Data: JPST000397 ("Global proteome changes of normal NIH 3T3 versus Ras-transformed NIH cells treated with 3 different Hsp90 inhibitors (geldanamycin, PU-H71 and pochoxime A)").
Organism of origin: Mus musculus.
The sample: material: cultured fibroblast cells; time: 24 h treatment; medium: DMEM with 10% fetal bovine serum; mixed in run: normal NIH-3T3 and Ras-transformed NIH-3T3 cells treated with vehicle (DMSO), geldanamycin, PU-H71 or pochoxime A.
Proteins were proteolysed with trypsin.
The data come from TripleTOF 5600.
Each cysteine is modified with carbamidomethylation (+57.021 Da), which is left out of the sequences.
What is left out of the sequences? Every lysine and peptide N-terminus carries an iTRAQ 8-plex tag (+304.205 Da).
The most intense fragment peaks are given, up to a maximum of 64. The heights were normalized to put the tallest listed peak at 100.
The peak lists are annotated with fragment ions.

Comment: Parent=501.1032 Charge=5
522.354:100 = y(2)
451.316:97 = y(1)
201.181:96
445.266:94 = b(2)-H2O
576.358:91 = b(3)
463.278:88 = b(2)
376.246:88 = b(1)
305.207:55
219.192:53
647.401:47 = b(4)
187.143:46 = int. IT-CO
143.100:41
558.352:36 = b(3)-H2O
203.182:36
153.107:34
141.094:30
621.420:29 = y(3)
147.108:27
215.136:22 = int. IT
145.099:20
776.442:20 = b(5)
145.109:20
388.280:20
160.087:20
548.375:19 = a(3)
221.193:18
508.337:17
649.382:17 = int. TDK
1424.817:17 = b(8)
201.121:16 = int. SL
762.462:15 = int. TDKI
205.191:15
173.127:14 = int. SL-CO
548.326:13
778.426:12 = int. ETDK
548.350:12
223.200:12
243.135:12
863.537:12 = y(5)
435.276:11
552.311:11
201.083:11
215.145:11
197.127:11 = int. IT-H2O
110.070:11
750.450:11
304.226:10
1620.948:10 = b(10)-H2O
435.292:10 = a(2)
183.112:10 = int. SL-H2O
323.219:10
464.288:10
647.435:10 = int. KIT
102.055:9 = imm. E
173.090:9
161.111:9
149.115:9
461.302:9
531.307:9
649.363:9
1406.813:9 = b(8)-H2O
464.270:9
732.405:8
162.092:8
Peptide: ASLAETDKITLEVAK
Confidence: 99%
PTMs: only the fixed ones; Precursor mass error: -3.4 ppm; Bonds covered: 10 of 14; From protein: V-type proton ATPase catalytic subunit A (Atp6v1a, P50516); Species: Mus musculus; Residues whose order the peaks leave open: T6-K8, I9-T10, L11-E12